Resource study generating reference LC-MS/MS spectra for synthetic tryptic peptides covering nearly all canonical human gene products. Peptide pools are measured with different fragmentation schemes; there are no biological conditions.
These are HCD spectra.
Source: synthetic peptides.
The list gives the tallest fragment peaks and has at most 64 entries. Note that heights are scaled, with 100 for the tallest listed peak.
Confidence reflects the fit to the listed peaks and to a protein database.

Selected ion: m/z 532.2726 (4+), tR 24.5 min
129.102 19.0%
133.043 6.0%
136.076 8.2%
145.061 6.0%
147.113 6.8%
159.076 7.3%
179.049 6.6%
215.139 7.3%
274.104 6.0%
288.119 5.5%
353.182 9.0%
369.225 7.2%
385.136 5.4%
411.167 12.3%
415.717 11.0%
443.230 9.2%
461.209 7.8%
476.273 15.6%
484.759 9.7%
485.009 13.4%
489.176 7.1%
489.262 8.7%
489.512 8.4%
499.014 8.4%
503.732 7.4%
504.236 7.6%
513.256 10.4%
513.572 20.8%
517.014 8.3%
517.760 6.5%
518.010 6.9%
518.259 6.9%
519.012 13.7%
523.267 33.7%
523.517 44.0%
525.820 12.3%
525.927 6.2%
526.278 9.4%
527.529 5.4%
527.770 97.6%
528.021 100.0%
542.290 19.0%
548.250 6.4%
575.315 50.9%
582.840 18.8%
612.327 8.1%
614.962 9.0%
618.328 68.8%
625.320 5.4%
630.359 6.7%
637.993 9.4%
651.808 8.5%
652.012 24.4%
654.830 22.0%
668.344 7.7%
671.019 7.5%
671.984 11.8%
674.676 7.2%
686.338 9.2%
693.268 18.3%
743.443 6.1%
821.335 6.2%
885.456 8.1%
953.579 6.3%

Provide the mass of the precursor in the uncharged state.
2125.061 Da, which is the difference m/z − 1.00728 multiplied by 4.

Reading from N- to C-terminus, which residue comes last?
Arginine, R.

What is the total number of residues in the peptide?
It has 20 residues.

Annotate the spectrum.
630.359 is y5, 743.443 is y6 +I, 953.579 is y8 +PI, 525.820 is y9++ +P, 582.840 is y11++ +GG, 542.290 is y15+++, 575.315 is y16+++ +V, 618.328 is y17+++ +E, 652.012 is y18+++ +T, 489.262 is y18++++, 671.019 is y19+++ +G, 274.104 is b3 +DGT, 385.136 is b4-H2O, 145.061 is a2, 527.770 is prec-H2O++++, 528.021 is prec-NH3++++, 159.076 is internal GT, 215.139 is internal IT, 288.119 is internal GTE, 133.043 is immonium C(cam), 489.512 is y18++++ isotope

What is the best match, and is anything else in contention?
{"DGTEVRC(+57.02)GSGGPPIITKPER": "confident"}